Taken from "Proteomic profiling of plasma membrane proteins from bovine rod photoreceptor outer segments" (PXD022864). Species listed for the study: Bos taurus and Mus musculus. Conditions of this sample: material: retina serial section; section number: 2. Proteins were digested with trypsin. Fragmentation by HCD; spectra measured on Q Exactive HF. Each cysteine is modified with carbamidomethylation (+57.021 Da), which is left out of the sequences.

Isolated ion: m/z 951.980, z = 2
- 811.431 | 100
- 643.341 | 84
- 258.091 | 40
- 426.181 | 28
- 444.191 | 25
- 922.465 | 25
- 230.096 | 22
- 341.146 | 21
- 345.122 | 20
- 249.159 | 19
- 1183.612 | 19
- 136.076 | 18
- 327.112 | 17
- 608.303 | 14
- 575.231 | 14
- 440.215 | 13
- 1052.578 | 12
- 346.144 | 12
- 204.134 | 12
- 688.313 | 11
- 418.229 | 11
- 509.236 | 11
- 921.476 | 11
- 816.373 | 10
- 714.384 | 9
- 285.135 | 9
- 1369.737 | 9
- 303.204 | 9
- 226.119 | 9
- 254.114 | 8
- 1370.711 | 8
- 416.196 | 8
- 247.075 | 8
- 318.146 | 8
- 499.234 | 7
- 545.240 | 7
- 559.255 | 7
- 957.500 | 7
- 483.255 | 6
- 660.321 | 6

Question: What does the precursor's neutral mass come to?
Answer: The calculation (m/z − 1.00728) × 2 returns 1901.945 Da.

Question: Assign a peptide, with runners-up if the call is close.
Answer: YLPCSVMLQPAPQDVGK
How sure: 99%

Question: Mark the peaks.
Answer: 811.431 [y8], 643.341 [y6], 258.091 [int(PC)], 444.191 [int(PCSV)], 922.465 [y9-NH3], 230.096 [int(PC-CO)], 341.146 [int(PQD)], 345.122 [int(PCS)], 249.159 [a2], 1183.612 [y11], 136.076 [Imm-Y], 327.112 [int(PCS-H2O)], 608.303 [int(PAPQDV)], 575.231 [int(PCSVM)], 440.215 [int(PQDV)], 1052.578 [y10], 204.134 [y2], 688.313 [int(PCSVML)], 418.229 [y4], 509.236 [int(PAPQD)], 921.476 [y9-H2O], 714.384 [y7], 303.204 [y3], 226.119 [int(QP)], 318.146 [int(SVM)]

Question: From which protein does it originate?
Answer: S-arrestin (SAG, P08168, Bos taurus), residues 125 to 141 (shared; other genes: 1).